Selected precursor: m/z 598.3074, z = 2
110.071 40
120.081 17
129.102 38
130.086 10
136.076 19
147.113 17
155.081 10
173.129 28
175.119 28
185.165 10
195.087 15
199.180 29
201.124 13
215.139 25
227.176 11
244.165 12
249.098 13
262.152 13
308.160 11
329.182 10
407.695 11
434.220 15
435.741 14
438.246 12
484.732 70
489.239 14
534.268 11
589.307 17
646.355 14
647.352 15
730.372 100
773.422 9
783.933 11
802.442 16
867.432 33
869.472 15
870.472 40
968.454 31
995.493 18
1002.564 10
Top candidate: TVQHPLEESR
Estimated probability: 0.99
Could also be: n/a
Monoisotopic mass: 1194.5993 Da; Mass error: +0.8 ppm; Bonds covered: 5 of 9; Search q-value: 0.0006; Specificity: one end was not made by the enzyme; Order not fixed by the main ion series: T1-V2, P5-E8
Fragment annotation:
110.071	Imm-H
173.129	a2
175.119	y1
201.124	b2
262.152	y2
308.160	y5-H2O^2
329.182	b3
434.220	y7^2
489.239	y8-H2O^2
589.307	precursor-H2O^2
730.372	y6
867.432	y7
995.493	y8

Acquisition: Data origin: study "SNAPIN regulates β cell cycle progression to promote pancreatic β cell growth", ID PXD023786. Taxon: Mus musculus. The sample: strain: Min6; material: pancreatic beta cell line cells; treatment: anti-Flag pull-down; extract: Flag immunoprecipitation eluate. Digestion was done with trypsin. Recorded with HCD fragmentation (instrument: Orbitrap Fusion Lumos).